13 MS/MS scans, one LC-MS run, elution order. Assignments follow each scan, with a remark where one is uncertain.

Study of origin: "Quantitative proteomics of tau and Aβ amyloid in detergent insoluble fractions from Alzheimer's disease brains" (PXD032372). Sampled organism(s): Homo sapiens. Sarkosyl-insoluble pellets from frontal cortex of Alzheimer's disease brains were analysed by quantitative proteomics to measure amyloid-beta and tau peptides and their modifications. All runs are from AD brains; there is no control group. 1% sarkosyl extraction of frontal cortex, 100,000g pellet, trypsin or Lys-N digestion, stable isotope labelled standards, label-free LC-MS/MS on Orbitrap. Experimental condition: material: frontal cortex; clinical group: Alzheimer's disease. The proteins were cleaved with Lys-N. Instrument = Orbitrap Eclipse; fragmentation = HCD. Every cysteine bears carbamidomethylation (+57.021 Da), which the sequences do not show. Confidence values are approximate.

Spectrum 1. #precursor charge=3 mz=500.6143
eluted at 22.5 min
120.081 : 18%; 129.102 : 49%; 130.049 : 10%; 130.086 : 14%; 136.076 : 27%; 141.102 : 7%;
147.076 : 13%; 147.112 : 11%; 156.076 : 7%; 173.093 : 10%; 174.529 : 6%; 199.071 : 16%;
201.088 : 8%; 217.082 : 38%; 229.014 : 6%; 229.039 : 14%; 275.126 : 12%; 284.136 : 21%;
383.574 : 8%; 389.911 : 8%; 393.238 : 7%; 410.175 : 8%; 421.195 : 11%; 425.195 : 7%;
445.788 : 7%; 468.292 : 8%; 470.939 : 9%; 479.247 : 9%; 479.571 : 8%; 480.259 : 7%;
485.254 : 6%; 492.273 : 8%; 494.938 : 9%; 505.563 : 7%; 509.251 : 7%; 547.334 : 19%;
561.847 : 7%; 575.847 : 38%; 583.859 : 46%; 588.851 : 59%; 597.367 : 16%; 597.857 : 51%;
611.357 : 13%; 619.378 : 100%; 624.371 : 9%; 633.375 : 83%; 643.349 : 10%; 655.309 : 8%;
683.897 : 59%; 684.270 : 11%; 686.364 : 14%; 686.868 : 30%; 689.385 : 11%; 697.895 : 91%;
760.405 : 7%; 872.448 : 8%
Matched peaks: 686.364 (y13 2+); 468.292 (b8 2+); 547.334 (b10 2+); 597.857 (b11 2+); 633.375 (b12 2+); 697.895 (b13 2+); 217.082 (y2-H2O); 588.851 (b11-H2O 2+); 624.371 (b12-H2O 2+); 689.385 (b13-NH3 2+); 494.938 (precursor-NH3 3+)
Assignment: KRGQRLPVTGTAES
Match probability: 90%

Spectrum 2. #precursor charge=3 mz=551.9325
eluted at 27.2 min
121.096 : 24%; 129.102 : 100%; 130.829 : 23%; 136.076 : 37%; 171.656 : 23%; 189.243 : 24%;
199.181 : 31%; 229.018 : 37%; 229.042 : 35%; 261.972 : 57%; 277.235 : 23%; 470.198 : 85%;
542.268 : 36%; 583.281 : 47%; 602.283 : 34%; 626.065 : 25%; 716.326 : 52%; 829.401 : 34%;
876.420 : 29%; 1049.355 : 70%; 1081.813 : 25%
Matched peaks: 470.198 (y4); 583.281 (y5); 602.283 (b5); 716.326 (b6); 829.401 (b7)
Assignment: KTENENLNQIGHQE
Match probability: 90%

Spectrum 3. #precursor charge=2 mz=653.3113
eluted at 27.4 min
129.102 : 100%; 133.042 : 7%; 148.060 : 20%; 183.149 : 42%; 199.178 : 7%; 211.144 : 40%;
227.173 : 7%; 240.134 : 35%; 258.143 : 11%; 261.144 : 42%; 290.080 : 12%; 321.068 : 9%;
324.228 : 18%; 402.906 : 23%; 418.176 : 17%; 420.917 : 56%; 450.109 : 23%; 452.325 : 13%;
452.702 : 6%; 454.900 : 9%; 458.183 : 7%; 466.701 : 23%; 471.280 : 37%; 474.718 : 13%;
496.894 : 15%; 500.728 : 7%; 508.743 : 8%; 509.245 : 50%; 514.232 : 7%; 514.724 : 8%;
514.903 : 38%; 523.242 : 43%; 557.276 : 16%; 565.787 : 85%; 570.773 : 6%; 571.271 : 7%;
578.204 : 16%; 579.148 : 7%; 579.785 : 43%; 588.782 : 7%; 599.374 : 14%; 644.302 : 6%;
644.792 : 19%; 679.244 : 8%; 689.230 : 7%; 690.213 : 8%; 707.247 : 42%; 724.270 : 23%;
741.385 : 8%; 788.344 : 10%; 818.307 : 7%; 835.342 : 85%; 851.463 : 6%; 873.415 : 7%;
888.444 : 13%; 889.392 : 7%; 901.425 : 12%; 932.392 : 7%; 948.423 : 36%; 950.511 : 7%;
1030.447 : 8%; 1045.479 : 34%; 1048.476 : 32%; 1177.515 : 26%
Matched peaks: 148.060 (y1); 261.144 (y2); 471.280 (y4); 599.374 (y5); 888.444 (y7); 1048.476 (y8); 1177.515 (y9); 258.143 (b2); 418.176 (b3); 578.204 (b4); 707.247 (b5); 835.342 (b6); 932.392 (b7); 466.701 (b7 2+); 1045.479 (b8); 523.242 (b8 2+); 579.785 (b9 2+); 240.134 (b2-H2O); 689.230 (b5-H2O); 818.307 (b6-NH3); 458.183 (b7-NH3 2+); 514.232 (b8-H2O 2+); 514.724 (b8-NH3 2+); 570.773 (b9-H2O 2+); 571.271 (b9-NH3 2+); 644.302 (precursor-H2O 2+); 644.792 (precursor-NH3 2+); 183.149 (int. PL-CO); 199.178 (int. LL-CO); 211.144 (int. PL); 227.173 (int. LL); 290.080 (int. EC); 321.068 (int. CC); 324.228 (int. PLL); 450.109 (int. ECC); 452.325 (int. KPLL); 579.148 (int. ECCE); 133.042 (imm(C(cam)))
Assignment: KECCEKPLLE
Match probability: 99%

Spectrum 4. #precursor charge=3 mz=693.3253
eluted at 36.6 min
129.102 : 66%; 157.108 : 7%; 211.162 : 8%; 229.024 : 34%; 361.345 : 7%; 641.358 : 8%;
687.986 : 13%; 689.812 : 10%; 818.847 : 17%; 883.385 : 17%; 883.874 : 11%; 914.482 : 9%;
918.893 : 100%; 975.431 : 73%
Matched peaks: 689.812 (y11 2+); 818.847 (y13 2+); 883.385 (y14 2+); 918.893 (y15 2+); 975.431 (y16 2+)
Assignment: KLAEEESCREDVTRVCP
Match probability: 90%

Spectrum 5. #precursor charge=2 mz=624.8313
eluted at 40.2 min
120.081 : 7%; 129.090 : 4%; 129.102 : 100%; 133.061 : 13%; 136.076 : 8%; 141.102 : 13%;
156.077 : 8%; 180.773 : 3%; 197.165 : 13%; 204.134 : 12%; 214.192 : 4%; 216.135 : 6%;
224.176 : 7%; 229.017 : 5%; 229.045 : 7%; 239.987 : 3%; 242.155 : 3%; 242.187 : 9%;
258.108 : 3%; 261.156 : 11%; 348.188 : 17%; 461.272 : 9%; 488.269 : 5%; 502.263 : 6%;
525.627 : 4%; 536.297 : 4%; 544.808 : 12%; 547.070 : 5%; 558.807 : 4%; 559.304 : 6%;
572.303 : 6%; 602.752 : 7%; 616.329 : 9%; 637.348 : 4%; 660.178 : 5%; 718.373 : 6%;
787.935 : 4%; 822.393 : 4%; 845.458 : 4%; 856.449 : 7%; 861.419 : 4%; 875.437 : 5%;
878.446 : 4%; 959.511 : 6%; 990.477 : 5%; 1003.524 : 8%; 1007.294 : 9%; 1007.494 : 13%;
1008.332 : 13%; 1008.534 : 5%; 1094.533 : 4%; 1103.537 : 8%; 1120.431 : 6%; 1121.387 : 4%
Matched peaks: 133.061 (y1); 878.446 (y7); 1007.494 (y8); 242.187 (b2); 856.449 (b7); 1003.524 (b8); 502.263 (b8 2+); 558.807 (b9 2+); 861.419 (y7-NH3); 1103.537 (y9-NH3); 224.176 (b2-H2O); 214.192 (a2); 616.329 (precursor-NH3 2+); 120.081 (imm(F))
Assignment: KIEERAEFLN
Match probability: 99%

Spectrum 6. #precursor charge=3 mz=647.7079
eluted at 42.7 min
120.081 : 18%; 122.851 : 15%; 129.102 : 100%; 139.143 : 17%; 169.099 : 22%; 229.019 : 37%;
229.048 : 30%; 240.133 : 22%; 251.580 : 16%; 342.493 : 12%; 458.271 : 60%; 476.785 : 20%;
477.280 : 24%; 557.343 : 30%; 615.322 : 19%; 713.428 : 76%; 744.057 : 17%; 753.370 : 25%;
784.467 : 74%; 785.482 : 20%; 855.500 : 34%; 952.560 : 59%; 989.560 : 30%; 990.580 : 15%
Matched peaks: 458.271 (y4); 557.343 (y5); 713.428 (y7); 784.467 (y8); 855.500 (y9); 952.560 (y10); 476.785 (y10 2+); 129.102 (b2 2+); 989.560 (b10); 169.099 (int. AP); 240.133 (int. APA)
Assignment: KKTTTLSGTAPAAGVVPSRV
Match probability: 90%

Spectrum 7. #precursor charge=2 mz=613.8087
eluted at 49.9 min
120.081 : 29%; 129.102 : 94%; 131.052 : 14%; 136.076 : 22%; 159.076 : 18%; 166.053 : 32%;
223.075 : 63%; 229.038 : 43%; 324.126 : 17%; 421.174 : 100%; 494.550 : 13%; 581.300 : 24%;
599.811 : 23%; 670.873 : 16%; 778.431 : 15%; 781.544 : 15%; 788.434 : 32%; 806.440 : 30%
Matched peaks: 166.053 (y1); 223.075 (y2); 324.126 (y3); 421.174 (y4); 806.440 (b8); 159.076 (y2-CH4SO); 788.434 (b8-H2O); 120.081 (imm(F))
Assignment: KVSFTGSVPTGM[+15.9949]
Match probability: 90%

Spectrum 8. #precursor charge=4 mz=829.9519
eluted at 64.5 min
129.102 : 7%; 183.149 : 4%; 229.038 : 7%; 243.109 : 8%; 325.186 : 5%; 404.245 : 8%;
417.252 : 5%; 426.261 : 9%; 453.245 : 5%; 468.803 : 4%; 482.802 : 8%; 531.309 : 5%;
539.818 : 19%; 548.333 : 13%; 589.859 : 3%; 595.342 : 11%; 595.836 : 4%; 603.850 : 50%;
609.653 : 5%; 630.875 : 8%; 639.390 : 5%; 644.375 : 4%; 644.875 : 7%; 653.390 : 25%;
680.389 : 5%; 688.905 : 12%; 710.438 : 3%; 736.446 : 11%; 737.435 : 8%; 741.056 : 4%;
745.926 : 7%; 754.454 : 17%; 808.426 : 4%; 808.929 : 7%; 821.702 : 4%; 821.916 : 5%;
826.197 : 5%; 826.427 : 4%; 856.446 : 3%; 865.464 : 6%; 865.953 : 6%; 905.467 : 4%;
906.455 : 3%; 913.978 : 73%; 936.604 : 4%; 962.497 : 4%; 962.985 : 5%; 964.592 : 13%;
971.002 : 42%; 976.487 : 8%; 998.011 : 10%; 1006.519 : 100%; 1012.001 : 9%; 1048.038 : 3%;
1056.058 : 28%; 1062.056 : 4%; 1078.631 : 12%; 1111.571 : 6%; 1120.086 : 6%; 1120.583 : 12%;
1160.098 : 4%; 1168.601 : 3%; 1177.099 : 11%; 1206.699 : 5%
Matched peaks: 856.446 (y7); 808.426 (y15 2+); 865.464 (y16 2+); 913.978 (y17 2+); 609.653 (y17 3+); 971.002 (y18 2+); 1006.519 (y19 2+); 1056.058 (y20 2+); 1120.086 (y21 2+); 1177.099 (y22 2+); 754.454 (b7); 426.261 (b8 2+); 964.592 (b9); 482.802 (b9 2+); 1078.631 (b10); 539.818 (b10 2+); 1206.699 (b11); 603.850 (b11 2+); 653.390 (b12 2+); 688.905 (b13 2+); 745.926 (b14 2+); 905.467 (y17-NH3 2+); 962.497 (y18-NH3 2+); 998.011 (y19-NH3 2+); 1111.571 (y21-NH3 2+); 1168.601 (y22-NH3 2+); 736.446 (b7-H2O); 737.435 (b7-NH3); 417.252 (b8-H2O 2+); 531.309 (b10-NH3 2+); 595.342 (b11-NH3 2+); 644.375 (b12-H2O 2+); 644.875 (b12-NH3 2+); 680.389 (b13-NH3 2+); 936.604 (a9); 243.109 (int. NQ); 325.186 (int. PLN); 453.245 (int. PLNQ); 1120.583 (y21 2+ isotope)
Assignment: KPRTVATPLNQVANPNSAIFGGARPREEVVQ
Match probability: 90%

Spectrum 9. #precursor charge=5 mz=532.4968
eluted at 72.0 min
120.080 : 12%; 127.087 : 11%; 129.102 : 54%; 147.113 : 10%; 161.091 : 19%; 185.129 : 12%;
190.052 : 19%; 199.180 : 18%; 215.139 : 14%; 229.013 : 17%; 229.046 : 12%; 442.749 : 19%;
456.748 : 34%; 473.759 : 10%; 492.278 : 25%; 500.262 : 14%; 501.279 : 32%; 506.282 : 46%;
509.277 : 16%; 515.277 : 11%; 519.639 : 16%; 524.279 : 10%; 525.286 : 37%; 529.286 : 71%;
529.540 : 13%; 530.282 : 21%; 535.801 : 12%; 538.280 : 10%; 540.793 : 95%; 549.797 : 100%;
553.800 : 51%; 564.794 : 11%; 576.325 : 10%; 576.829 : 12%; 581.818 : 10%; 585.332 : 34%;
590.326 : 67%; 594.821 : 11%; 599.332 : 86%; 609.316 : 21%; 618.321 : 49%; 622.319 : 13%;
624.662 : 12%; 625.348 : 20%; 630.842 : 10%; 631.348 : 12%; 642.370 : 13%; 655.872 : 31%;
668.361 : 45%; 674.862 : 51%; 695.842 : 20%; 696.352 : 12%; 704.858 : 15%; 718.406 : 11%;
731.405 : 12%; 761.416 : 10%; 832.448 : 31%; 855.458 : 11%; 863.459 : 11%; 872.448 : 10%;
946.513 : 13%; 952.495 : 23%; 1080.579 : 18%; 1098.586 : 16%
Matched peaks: 161.091 (y2); 718.406 (y8); 855.458 (y9); 525.286 (y11 2+); 553.800 (y12 2+); 618.321 (y13 2+); 674.862 (y14 2+); 731.405 (y15 2+); 456.748 (b8 2+); 506.282 (b9 2+); 1098.586 (b10); 549.797 (b10 2+); 599.332 (b11 2+); 655.872 (b12 2+); 609.316 (y13-H2O 2+); 1080.579 (b10-H2O); 540.793 (b10-H2O 2+); 590.326 (b11-H2O 2+); 185.129 (int. AL)
Assignment: KNSDRTPLVSVLLEGPPHSGKTALAA
Match probability: 90%

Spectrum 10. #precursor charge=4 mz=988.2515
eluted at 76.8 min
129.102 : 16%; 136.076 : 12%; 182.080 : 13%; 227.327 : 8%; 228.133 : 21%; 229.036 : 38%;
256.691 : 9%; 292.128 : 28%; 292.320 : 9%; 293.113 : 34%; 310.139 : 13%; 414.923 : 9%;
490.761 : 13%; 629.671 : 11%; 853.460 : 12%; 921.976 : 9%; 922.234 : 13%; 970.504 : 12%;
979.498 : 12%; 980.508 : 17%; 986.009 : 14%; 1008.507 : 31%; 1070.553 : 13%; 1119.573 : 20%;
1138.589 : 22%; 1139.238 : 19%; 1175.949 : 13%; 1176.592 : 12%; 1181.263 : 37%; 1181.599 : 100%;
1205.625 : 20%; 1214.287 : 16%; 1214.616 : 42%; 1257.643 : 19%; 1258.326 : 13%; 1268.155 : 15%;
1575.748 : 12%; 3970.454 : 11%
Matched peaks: 182.080 (y1); 310.139 (y2); 970.504 (y7); 1008.507 (b9); 1119.573 (b20 2+); 1181.263 (b31 3+); 1214.287 (b32 3+); 292.128 (y2-H2O); 293.113 (y2-NH3); 1181.599 (y9-H2O); 980.508 (a9); 228.133 (int. QV); 136.076 (imm(Y)); 1214.616 (b32 3+ isotope)
Assignment: KVHKEDDGVPVICQVEHPAVTGNLQTQRYLEVQY
Match probability: 60%

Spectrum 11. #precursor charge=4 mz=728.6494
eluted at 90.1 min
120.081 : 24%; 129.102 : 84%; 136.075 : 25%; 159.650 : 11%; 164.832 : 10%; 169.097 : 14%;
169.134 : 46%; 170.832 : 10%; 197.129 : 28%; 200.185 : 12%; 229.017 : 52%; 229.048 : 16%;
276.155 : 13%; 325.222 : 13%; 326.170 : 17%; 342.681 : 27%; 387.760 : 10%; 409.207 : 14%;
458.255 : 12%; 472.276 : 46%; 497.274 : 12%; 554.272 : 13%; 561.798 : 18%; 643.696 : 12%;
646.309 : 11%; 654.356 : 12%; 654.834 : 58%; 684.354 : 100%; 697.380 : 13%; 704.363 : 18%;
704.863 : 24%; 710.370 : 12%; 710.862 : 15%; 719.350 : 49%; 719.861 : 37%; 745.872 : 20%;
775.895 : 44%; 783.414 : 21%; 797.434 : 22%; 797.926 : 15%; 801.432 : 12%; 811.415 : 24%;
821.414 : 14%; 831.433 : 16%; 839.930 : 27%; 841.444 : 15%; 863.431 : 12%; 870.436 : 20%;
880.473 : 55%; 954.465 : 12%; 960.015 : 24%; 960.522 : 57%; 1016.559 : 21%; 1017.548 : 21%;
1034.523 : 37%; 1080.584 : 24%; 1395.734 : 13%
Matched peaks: 276.155 (y2); 472.276 (y4); 684.354 (y6); 342.681 (y6 2+); 783.414 (y7); 880.473 (y8); 797.434 (b15 2+); 960.015 (b18 2+); 1016.559 (b19 2+); 169.097 (b3-H2O 2+); 409.207 (b4-NH3); 325.222 (int. PVK); 326.170 (int. PLD)
Assignment: KEPALNEANLSNLKAPLDIPVPDPVKE
Match probability: 90%

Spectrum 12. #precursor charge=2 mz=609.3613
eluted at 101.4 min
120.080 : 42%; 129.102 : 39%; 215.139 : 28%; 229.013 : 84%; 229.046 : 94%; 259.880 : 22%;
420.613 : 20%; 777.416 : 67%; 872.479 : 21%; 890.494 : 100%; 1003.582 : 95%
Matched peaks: 215.139 (y2); 777.416 (b7); 890.494 (b8); 1003.582 (b9); 872.479 (b8-H2O); 120.080 (imm(F))
Assignment: KFVSISDLLVP
Match probability: 90%

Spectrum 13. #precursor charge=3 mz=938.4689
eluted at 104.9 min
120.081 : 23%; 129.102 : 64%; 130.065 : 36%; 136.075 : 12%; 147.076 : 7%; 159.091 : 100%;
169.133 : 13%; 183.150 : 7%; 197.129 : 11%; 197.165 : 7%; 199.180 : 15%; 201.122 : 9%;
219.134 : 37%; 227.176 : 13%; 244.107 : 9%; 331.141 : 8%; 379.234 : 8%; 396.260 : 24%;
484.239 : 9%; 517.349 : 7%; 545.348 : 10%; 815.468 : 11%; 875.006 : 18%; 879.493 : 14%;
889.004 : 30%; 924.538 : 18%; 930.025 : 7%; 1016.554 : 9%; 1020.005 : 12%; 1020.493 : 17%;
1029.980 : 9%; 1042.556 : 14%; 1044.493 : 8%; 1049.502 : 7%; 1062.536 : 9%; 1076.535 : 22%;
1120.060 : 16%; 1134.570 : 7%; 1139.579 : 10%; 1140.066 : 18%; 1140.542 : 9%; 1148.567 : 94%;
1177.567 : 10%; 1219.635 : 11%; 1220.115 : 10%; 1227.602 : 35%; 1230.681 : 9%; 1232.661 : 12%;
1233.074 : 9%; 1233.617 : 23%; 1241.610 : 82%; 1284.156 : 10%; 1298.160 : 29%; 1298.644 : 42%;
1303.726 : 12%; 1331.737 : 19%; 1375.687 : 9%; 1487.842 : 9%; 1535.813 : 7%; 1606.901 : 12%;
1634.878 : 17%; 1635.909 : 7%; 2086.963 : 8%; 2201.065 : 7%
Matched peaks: 219.134 (y2); 396.260 (b4); 879.493 (b9); 1042.556 (b10); 1375.687 (b13); 1020.005 (b19 2+); 1076.535 (b20 2+); 1120.060 (b21 2+); 1148.567 (b22 2+); 1241.610 (b23 2+); 1298.160 (b24 2+); 201.122 (y2-H2O); 1298.644 (y24-H2O 2+); 379.234 (b4-NH3); 169.133 (int. PV-CO); 197.129 (int. PV); 199.180 (int. IL-CO); 227.176 (int. IL); 244.107 (int. GW); 331.141 (int. SGW); 484.239 (int. PTGEV); 120.081 (imm(F)); 136.075 (imm(Y)); 159.091 (imm(W))
Assignment: KAPVPTGEVYFADSFDRGTLSGWILS
Match probability: 90%